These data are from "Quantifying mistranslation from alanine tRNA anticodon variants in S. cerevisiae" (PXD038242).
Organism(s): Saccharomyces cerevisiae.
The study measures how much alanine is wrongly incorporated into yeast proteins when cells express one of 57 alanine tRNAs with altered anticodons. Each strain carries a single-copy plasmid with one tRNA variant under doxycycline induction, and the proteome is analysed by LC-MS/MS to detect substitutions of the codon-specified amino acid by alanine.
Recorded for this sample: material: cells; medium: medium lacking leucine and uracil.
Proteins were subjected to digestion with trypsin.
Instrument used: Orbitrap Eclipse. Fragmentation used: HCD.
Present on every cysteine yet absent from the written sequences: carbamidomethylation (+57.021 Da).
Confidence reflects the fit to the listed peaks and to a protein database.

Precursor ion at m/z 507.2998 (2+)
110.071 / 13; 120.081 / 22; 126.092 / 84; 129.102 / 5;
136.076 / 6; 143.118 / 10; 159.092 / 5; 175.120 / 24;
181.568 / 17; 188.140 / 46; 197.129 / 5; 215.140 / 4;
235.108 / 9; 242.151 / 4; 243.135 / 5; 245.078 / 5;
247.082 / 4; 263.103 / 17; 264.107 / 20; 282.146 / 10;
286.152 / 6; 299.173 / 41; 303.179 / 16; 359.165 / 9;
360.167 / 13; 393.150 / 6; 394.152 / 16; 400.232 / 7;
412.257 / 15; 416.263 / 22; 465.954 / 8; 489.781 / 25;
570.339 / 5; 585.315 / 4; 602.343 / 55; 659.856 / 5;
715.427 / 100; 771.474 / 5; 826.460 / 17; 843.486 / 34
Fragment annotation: y1 +R = 175.120, y2 +Q = 303.179, y3 +I = 416.263, y4 +W = 602.343, y5 +L = 715.427, y6 +Q = 843.486, b2 +K(+42.01)Q = 299.173, b3 +L = 412.257, y2-NH3 = 286.152, y4-NH3 = 585.315, y6-NH3 = 826.460, b2-NH3 = 282.146, a1 = 143.118, internal QL = 242.151, Imm-K(ac)-NH3 = 126.092, Imm-W = 159.092
Peptide call: K(+42.01)QLWIQR, probability 99%
Chemical formula: C47H76N14O11
Precursor mass error: +3.2 ppm
Bonds covered: 6 of 6
Protein's organism: Saccharomyces cerevisiae
Neutral mass: 1012.585 Da